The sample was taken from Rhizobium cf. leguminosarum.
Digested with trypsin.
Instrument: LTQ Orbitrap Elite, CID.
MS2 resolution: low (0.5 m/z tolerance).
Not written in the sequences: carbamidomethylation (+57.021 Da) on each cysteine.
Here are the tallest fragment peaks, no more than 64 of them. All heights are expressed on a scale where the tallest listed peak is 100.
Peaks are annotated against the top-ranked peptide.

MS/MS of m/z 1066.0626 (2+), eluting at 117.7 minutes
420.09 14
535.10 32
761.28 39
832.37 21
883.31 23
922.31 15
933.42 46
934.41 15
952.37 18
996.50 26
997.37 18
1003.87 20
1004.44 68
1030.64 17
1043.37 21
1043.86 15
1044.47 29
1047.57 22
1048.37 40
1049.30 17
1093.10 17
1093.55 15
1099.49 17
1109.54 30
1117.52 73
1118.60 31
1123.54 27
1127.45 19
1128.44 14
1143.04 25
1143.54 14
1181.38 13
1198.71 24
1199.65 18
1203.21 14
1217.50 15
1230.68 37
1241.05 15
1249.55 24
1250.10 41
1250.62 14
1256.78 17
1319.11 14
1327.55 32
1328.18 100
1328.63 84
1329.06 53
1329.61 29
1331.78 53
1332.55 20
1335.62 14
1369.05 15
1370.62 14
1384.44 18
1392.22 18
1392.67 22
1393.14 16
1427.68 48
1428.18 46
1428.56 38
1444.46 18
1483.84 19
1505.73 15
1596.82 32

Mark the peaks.
y4 420.09
y5 +D 535.10
y7 +LI 761.28
y8 +A 832.37
y9 +T 933.42
y10 +A 1004.44
y11 +I 1117.52
y12 +I 1230.68
y13 +T 1331.78
y19^2 952.37
b11 1127.45
b14 +ATA 1370.62
b15 +L 1483.84
b16 +I 1596.82
b9-H2O 883.31
b10-H2O 996.50
b11-H2O 1109.54
y11-H2O or a11 1099.49
y9 isotope 934.41
y11 isotope 1118.60
b11 isotope 1128.44

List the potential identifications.
NIEEGGSLTIIATALIDTGSR
P(correct): 99%

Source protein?
Transcription termination factor Rho (rho, A0A2Z4YIY2, Rhizobium leguminosarum), residues 309 to 329 (shared; other genes: 1).

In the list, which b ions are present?
b11, b14, b15 and b16.